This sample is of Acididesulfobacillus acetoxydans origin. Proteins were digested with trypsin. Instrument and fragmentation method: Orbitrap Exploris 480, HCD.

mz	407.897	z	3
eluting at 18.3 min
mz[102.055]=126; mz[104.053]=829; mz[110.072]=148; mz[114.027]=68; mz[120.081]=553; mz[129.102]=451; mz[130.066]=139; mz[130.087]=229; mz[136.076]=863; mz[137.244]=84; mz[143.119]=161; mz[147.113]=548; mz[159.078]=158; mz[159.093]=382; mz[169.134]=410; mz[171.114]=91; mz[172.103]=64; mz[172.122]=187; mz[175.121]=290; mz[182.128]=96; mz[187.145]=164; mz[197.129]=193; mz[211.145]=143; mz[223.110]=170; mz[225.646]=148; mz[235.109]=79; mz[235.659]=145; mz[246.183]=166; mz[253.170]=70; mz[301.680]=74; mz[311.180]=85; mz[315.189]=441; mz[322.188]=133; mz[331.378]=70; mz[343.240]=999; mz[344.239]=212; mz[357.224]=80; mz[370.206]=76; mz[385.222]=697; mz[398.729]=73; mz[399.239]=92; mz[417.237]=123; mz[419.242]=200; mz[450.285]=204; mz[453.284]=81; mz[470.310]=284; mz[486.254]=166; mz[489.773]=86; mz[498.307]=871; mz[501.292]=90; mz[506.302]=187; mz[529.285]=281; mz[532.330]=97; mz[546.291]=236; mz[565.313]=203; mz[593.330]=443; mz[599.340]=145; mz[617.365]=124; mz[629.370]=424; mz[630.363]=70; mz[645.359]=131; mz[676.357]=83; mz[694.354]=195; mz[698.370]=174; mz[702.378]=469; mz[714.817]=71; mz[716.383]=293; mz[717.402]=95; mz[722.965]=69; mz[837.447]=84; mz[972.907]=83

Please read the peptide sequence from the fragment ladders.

For precursor m/z 407.897 and charge 3+: neutral mass 1220.669 Da.

y series, read from the C-terminus, beginning at water plus a proton (19.018):
y1 147.113: +128.095 = K
y2 246.183: +99.070 = V
y3 343.240: +97.057 = P
y4 506.302: +163.062 = Y
y5 593.330: +87.028 = S
y7 837.447: +244.117 = possibly F + P, or L/I + M (order not shown)
Whole peptide (MH+) minus the last y ion: 384.23 = a gap, not read here

b-ion ladder, read starting at the N-terminus, from a single proton (1.007):
b? 385.222: +384.215 = a gap, not read here
b? 498.307: +113.085 = L/I
b? 716.383: +218.076 = possibly A + M(+15.99), or M + S (order not shown)

The complement of y 593.330 lies 131.05 from b 498.307: M

Together the steps give [384.215 Da]LMSYPVK, with each open stretch written as its mass. L is written for L/I.

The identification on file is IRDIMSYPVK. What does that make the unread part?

384.215 = IRD (calculated 384.212)
Its calculated mass is 1220.659 Da, and the precursor gives 1220.669.

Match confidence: firm
Labelled peaks:
M immonium: 104.05
y1-H2O: 129.10
y1-NH3: 130.09
Y immonium: 136.08
y1: 147.11
internal PV-CO: 169.13
y3++: 172.12
internal PV: 197.13
y2: 246.18
b2-NH3: 253.17
y3: 343.24
a3: 357.22
b3: 385.22
a4: 470.31
b4: 498.31
y4: 506.30
b9-H2O++: 529.29
y9-NH3++: 546.29
y5: 593.33
b6-H2O: 698.37
b6: 716.38
y7: 837.45